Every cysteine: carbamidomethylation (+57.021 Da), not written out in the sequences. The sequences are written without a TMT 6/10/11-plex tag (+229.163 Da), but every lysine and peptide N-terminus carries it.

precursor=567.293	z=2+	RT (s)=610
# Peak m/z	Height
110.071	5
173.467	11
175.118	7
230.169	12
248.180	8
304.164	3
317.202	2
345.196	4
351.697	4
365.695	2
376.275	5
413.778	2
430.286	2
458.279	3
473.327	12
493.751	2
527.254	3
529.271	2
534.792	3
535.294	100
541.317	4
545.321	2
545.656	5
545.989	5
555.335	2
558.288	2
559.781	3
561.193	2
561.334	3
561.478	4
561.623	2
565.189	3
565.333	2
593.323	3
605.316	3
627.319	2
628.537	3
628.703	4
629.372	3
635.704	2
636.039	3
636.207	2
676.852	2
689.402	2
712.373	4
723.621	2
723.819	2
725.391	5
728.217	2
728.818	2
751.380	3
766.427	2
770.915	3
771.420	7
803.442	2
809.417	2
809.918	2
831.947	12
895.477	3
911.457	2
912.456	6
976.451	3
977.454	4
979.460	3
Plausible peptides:
#1 DLM[Oxidation]PQER	probable, 90%
Modifications: oxidation on M3
Monoisotopic mass: 1132.5749 Da
Intensity explained: 46%
Bond coverage: 5 of 6
Taxon: Chaetomium thermophilum
Residues the ladder does not order: P4-Q5
Fragment annotation: 175.118 = y1, 230.169 = whole tag, 304.164 = y2, 317.202 = a1, 345.196 = b1, 430.286 = a2, 458.279 = b2, 529.271 = y4, 535.294 = precursor-64^2, 541.317 = b3-64, 558.288 = precursor-18^2, 605.316 = b3, 725.391 = y6-64, 766.427 = b5-64

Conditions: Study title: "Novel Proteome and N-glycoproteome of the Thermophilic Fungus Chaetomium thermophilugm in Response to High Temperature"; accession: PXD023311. The sample was prepared from Thermochaetoides thermophila. Experimental condition: strain: CGMCC 3.17990; material: mycelium; medium: CCM medium; time: 3 days growth; temperature: 30, 50 and 55 °C mixed in one TMT set; fraction: 8. Enzyme: trypsin. The measurements used Q Exactive Plus as the mass spectrometer and HCD for fragmentation.